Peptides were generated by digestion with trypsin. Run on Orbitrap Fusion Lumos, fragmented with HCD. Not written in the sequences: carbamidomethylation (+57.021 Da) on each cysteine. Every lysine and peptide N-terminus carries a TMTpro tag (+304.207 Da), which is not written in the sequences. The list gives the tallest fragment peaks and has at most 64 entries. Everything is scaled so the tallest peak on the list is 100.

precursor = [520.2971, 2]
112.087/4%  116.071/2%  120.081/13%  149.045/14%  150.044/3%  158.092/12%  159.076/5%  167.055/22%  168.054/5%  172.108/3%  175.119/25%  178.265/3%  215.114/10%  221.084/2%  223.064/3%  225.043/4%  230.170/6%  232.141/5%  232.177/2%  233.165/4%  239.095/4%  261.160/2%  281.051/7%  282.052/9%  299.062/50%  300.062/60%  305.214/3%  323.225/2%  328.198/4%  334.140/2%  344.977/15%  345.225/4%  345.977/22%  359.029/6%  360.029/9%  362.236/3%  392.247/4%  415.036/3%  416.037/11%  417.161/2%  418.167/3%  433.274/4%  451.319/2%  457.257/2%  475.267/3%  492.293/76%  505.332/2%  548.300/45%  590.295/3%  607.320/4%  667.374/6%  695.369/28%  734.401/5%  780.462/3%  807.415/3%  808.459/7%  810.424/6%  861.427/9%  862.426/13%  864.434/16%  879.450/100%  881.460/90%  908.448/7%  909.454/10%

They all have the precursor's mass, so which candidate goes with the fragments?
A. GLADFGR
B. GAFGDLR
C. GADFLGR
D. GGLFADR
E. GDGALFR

C; GADFLGR. Matched fragment ions of the b and y series: 4 for A, 4 for B, 10 for C, 2 for D and 2 for E.

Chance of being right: 99%
Peak identities:
175.119 → y1
232.141 → y2
345.225 → y3
492.293 → y4
607.320 → y5
362.236 → b1
433.274 → b2
548.300 → b3
695.369 → b4
808.459 → b5
158.092 → y1-17
215.114 → y2-17
328.198 → y3-17
475.267 → y4-17
590.295 → y5-17
667.374 → a4
780.462 → a5
334.140 → internal ADF
112.087 → imm(R-17)
120.081 → imm(F)
305.214 → intact tag